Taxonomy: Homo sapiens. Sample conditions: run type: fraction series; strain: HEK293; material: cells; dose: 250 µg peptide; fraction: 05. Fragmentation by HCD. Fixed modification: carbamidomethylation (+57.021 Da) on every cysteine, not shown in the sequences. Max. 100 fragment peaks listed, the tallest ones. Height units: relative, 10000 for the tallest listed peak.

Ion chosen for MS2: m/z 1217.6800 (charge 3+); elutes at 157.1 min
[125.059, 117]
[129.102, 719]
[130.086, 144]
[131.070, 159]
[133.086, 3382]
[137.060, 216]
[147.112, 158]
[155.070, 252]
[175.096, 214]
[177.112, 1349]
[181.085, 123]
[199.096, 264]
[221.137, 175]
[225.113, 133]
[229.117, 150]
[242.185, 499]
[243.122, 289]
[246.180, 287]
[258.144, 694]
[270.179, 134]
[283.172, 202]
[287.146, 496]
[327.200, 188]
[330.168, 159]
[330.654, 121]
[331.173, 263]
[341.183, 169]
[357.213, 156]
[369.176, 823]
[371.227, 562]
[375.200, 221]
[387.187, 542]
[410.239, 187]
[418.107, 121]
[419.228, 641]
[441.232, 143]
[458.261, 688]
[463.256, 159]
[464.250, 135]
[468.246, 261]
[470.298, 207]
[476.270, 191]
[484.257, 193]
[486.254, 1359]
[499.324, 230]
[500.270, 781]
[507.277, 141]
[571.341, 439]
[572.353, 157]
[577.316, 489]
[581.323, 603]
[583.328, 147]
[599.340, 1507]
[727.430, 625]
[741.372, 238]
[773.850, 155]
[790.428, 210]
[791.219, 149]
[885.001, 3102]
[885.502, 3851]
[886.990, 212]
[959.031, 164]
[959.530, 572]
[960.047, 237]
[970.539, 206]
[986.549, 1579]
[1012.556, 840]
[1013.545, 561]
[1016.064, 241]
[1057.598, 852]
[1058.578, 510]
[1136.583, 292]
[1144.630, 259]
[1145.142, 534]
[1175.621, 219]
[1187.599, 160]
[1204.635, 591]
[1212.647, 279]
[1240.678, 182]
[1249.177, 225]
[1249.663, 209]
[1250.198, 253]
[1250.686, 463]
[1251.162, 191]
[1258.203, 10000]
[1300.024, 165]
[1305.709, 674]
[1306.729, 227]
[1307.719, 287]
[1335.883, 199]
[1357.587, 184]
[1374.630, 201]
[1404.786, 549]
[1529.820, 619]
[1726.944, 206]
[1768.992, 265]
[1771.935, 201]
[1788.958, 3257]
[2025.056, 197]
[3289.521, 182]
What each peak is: 147.112 y1 +K | 246.180 y2 +V | 476.270 y4 +TE | 577.316 y5 +T | 790.428 y7 +NV | 986.549 y9 +PV | 1057.598 y10 +A | 1204.635 y11 +F | 1305.709 y12 +T | 1404.786 y13 +V | 1788.958 y17 | 959.031 y18++ +K | 1258.203 y24++ | 242.185 b2 +KI | 129.102 y1-H2O | 130.086 y1-NH3 | 357.213 y3-H2O | 458.261 y4-H2O | 1771.935 y17-NH3 | 1249.177 y24-H2O++ | 1249.663 y24-NH3++ | 258.144 internal GTV | 270.179 internal GVL | 371.227 internal IGTV | 387.187 internal VETG | 410.239 internal PVNV | 419.228 internal VTFA | 484.257 internal PGMVV | 959.530 y18++ iso1
First choice: KIGGIGTVPVGRVETGVLKPGMVVTFAPVNVTTEVK at M+1, 0.90
PTMs: none | Molecular formula: C165H281N43O47S | Neutral mass: 3650.018 Da (M+1 peak) | Order taken from the database: K1-I2, G3-R12, V13-L18, P20-V23, P28-V29, N30-V31, T33-E34